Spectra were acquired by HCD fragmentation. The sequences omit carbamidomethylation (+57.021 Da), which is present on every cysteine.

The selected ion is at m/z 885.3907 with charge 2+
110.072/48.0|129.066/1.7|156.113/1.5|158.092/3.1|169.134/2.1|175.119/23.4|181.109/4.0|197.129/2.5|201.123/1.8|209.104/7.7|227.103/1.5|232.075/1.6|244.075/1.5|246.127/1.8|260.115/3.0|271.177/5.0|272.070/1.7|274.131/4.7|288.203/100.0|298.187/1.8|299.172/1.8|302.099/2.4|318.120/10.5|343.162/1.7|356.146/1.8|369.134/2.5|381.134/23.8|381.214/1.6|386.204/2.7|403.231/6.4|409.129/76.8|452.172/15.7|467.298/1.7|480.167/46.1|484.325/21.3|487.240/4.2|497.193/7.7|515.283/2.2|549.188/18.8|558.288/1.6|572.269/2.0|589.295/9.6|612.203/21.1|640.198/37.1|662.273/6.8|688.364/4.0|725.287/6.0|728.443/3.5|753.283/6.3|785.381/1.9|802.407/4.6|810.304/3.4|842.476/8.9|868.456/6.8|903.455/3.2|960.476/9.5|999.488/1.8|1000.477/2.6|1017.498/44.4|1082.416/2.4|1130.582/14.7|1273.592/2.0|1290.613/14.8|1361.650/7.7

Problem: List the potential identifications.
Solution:
* (pyro)-QCHACIGGTNVGEDIR (99%)

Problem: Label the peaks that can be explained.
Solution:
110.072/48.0 imm(H)|129.066/1.7 none|156.113/1.5 none|158.092/3.1 y(1)-NH3|169.134/2.1 none|175.119/23.4 y(1)|181.109/4.0 int HA-CO|197.129/2.5 none|201.123/1.8 none|209.104/7.7 int HA|227.103/1.5 none|232.075/1.6 int AC|244.075/1.5 a(2)|246.127/1.8 none|260.115/3.0 none|271.177/5.0 y(2)-NH3|272.070/1.7 b(2)|274.131/4.7 none|288.203/100.0 y(2)|298.187/1.8 none|299.172/1.8 none|302.099/2.4 int GED|318.120/10.5 none|343.162/1.7 none|356.146/1.8 none|369.134/2.5 int CHA|381.134/23.8 a(3)|381.214/1.6 none|386.204/2.7 y(3)-NH3|403.231/6.4 y(3)|409.129/76.8 b(3)|452.172/15.7 a(4)|467.298/1.7 none|480.167/46.1 b(4)|484.325/21.3 none|487.240/4.2 none|497.193/7.7 none|515.283/2.2 none|549.188/18.8 none|558.288/1.6 none|572.269/2.0 y(5)-NH3|589.295/9.6 y(5)|612.203/21.1 a(5)|640.198/37.1 b(5)|662.273/6.8 none|688.364/4.0 y(6)|725.287/6.0 a(6)|728.443/3.5 none|753.283/6.3 b(6)|785.381/1.9 y(7)-NH3|802.407/4.6 y(7)|810.304/3.4 b(7)|842.476/8.9 none|868.456/6.8 none|903.455/3.2 y(8)|960.476/9.5 y(9)|999.488/1.8 y(10)-H2O|1000.477/2.6 y(10)-NH3|1017.498/44.4 y(10)|1082.416/2.4 b(10)|1130.582/14.7 y(11)|1273.592/2.0 y(12)-NH3|1290.613/14.8 y(12)|1361.650/7.7 y(13)

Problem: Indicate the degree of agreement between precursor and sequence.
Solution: Theoretical m/z = 885.3883, thus error = +2.7 ppm.

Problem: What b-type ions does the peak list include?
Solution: b2, b3, b4, b5, b6, b7 and b10.

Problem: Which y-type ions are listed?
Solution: y1, y2, y3, y5, y6, y7, y8, y9, y10, y11, y12 and y13.

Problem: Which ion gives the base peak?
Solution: The ion observed at m/z 288.203 is y(2). It represents the last 2 residues (IR), charge 1+.